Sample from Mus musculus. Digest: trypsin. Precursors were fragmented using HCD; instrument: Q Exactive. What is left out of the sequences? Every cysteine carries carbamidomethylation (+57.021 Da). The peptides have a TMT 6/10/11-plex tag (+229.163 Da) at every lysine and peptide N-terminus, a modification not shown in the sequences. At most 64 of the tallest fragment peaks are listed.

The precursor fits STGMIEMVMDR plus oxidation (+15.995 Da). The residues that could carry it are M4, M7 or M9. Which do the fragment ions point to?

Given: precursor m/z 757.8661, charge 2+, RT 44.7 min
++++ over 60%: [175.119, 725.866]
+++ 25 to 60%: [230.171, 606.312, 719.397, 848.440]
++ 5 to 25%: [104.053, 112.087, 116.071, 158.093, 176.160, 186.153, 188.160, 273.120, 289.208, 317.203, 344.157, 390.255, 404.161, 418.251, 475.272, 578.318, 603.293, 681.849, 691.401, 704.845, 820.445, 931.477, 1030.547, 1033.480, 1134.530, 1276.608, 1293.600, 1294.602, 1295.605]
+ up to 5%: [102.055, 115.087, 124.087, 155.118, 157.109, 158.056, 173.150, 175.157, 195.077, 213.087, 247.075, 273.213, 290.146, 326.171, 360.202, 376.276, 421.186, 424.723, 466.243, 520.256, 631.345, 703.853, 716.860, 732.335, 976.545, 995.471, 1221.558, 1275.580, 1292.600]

y3 at 421.186, y4 at 520.256 and b7 at 995.471 can be matched with the modification on M7, but not with it on M9. The signal assigned to b4 at 606.312, b5 at 719.397 and b6 at 848.440 is compatible with M7 and not with M4. The location is M7: STGMIEM[Oxidation]VMDR.

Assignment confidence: near certain, 99%
Fragment annotation: 102.055 immonium E | 104.053 immonium M | 112.087 immonium R-NH3 | 157.109 y1-H2O | 158.093 y1-NH3 | 175.119 y1 | 230.171 whole tag | 247.075 internal MD | 273.120 y2-NH3 | 289.208 a1 | 290.146 y2 | 317.203 b1 | 390.255 a2 | 404.161 y3-NH3 | 418.251 b2 | 421.186 y3 | 475.272 b3 | 520.256 y4 | 578.318 a4 | 603.293 y5-CH4SO | 606.312 b4 | 691.401 a5 | 719.397 b5 | 725.866 parent-CH4SO²⁺ | 732.335 y6-CH4SO | 820.445 a6 | 848.440 b6 | 931.477 b7-CH4SO | 995.471 b7 | 1030.547 b8-CH4SO | 1033.480 y9-CH4SO | 1134.530 y10-CH4SO | 1276.608 b10-CH4SO